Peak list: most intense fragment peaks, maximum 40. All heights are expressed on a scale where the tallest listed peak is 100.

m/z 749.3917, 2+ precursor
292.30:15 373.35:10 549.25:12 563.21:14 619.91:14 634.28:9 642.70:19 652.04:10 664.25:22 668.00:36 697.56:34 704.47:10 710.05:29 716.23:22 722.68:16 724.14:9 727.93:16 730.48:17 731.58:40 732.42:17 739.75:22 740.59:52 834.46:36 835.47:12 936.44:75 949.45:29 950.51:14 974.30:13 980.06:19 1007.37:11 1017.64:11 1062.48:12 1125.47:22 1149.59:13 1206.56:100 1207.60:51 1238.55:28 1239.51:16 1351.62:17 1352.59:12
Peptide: YKGSLDC[+57.0215]AMVIIK
Posterior probability: 99%
Formula: C66H112N16O19S2
Error: -2.8 ppm
Explained intensity: 57%
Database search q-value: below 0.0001
Precursor neutral mass: 1496.769 Da
Order not fixed by the main ion series: C7-V10
Fragment assignments:
y3 373.35
y7 834.46
y8 949.45
y9 1062.48
y10 1149.59
y11 1206.56
y12 2+ 668.00
b2 292.30
b5 549.25
b6 664.25
b10 1125.47
b10 2+ 563.21
b11 1238.55
b11 2+ 619.91
b12 1351.62
precursor-H2O 2+ 740.59
y7 13C 835.47
y8 13C 950.51
y11 13C 1207.60
b11 13C 1239.51
b12 13C 1352.59

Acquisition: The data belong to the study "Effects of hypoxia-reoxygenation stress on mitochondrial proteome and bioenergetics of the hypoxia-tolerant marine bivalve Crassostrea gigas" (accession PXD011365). Taxonomy: Magallana gigas. Sample conditions: material: gill mitochondria; extract: phosphoprotein-enriched mitochondrial proteins. Proteolysis was carried out with trypsin. Fragment tolerance: 0.5 m/z.